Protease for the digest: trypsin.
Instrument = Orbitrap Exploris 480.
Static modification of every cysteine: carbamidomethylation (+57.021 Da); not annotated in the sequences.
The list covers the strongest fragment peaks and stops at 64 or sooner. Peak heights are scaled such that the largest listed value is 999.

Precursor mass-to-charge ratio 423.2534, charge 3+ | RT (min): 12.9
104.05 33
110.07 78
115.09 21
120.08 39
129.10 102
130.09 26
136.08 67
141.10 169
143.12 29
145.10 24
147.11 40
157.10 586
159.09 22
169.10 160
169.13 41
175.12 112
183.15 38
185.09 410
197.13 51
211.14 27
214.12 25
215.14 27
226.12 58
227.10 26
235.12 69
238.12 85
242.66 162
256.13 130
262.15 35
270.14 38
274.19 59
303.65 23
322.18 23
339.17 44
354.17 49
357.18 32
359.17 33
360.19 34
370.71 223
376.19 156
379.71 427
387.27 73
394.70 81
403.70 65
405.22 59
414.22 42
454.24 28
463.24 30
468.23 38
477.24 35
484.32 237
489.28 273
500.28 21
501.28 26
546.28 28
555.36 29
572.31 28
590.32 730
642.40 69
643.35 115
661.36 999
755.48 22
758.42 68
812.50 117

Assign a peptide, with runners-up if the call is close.
VNNKGLSAPIVR
Match confidence: 0.99
Lower-ranked matches: -

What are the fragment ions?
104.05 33 none
110.07 78 none
115.09 21 none
120.08 39 none
129.10 102 none
130.09 26 none
136.08 67 none
141.10 169 none
143.12 29 none
145.10 24 none
147.11 40 none
157.10 586 none
159.09 22 none
169.10 160 none
169.13 41 none
175.12 112 y1
183.15 38 none
185.09 410 none
197.13 51 none
211.14 27 none
214.12 25 b2
215.14 27 none
226.12 58 none
227.10 26 none
235.12 69 none
238.12 85 none
242.66 162 y4^2
256.13 130 none
262.15 35 none
270.14 38 none
274.19 59 y2
303.65 23 none
322.18 23 none
339.17 44 none
354.17 49 none
357.18 32 none
359.17 33 none
360.19 34 none
370.71 223 none
376.19 156 none
379.71 427 none
387.27 73 y3
394.70 81 none
403.70 65 none
405.22 59 none
414.22 42 none
454.24 28 none
463.24 30 none
468.23 38 none
477.24 35 none
484.32 237 y4
489.28 273 b10-NH3^2
500.28 21 none
501.28 26 none
546.28 28 none
555.36 29 y5
572.31 28 none
590.32 730 none
642.40 69 y6
643.35 115 none
661.36 999 none
755.48 22 y7
758.42 68 none
812.50 117 y8

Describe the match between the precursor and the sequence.
theoretical_mz=423.2542; error=-1.9 ppm.